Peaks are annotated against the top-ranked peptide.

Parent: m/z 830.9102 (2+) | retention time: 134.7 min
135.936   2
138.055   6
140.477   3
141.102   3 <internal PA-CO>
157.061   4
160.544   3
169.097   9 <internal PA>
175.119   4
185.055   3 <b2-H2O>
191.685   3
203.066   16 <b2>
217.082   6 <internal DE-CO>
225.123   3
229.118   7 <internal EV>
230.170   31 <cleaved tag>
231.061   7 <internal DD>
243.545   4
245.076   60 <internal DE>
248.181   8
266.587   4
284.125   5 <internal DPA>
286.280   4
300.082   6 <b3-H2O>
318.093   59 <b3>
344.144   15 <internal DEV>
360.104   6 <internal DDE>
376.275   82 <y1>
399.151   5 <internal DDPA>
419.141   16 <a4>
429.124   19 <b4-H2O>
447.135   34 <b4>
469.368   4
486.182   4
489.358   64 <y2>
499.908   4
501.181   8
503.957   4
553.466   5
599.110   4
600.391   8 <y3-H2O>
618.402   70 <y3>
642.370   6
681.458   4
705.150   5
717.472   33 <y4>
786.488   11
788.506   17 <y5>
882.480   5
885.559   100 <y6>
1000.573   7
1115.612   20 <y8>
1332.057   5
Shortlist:
#1 SDDEVDDPAVELK[TMT6plex] (prob. 0.99)
Formula: C67[13C]4H114N15[15N]O29
Monoisotopic mass: 1659.8042 Da
Mass error: +1.0 ppm
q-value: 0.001
Observed mass: 1659.806 Da

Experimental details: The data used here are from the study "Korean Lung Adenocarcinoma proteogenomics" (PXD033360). The biological source of the sample is Homo sapiens. Recorded for this sample: material: lung tissue; clinical group: never-smoker lung adenocarcinoma without EGFR or ALK alteration; extract: tryptic peptides, high-pH reversed-phase fraction, global proteome; fraction: 18. Enzymatic digestion was performed using trypsin. Fragmentation by HCD; spectra measured on Q Exactive.